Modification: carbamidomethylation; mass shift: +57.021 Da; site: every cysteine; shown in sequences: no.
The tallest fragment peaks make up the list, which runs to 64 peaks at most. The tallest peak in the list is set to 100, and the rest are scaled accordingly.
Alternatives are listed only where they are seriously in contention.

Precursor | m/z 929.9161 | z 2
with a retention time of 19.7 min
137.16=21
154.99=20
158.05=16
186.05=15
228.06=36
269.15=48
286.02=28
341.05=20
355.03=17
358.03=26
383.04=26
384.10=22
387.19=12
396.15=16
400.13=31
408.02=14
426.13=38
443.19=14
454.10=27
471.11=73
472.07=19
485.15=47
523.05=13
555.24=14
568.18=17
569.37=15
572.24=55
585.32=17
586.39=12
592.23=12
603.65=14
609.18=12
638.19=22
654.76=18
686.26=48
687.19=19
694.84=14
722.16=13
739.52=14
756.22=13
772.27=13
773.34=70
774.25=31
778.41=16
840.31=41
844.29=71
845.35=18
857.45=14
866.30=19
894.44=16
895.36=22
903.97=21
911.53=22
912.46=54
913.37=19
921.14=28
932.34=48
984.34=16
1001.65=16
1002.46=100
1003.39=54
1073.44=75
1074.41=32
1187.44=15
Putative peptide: GDLNANSNAASASNSTDNK[Label:13C(6)15N(2)]
Match probability: 99%
Also possible: none close
Modifications: a heavy SILAC label on K19 | Share of listed intensity explained: 64% | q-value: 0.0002 | Measured neutral mass: 1857.818 Da | Order taken from the database: G1-L3, N6-S7, A10-S11, N18-K19
Interpreted peaks: 137.16 (y1-H2O); 154.99 (b2-H2O or y1); 269.15 (y2); 286.02 (b3); 383.04 (b4-NH3); 384.10 (y3); 400.13 (b4); 443.19 (a5); 454.10 (b5-NH3); 471.11 (b5); 472.07 (b5 iso1); 485.15 (y4); 555.24 (y5-NH3); 568.18 (b6-NH3); 572.24 (y5); 585.32 (b6 or y12-H2O(2+)); 686.26 (y6); 687.19 (y6 iso1); 694.84 (y14(2+)); 773.34 (y7); 774.25 (y7 iso1); 840.31 (b9-NH3); 844.29 (y8); 845.35 (y8 iso1); 857.45 (b9); 921.14 (precursor-H2O(2+)); 984.34 (y10-H2O); 1002.46 (y10); 1003.39 (y10 iso1); 1073.44 (y11); 1074.41 (y11 iso1); 1187.44 (y12)

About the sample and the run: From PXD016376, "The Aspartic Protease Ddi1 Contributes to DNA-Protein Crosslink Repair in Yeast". This sample is of Saccharomyces cerevisiae origin. Sample details: material: chromatin fraction. Digest: trypsin. Spectra from Orbitrap Fusion, fragmentation method HCD. Fragments were measured at unit resolution, so match them within 0.5 m/z.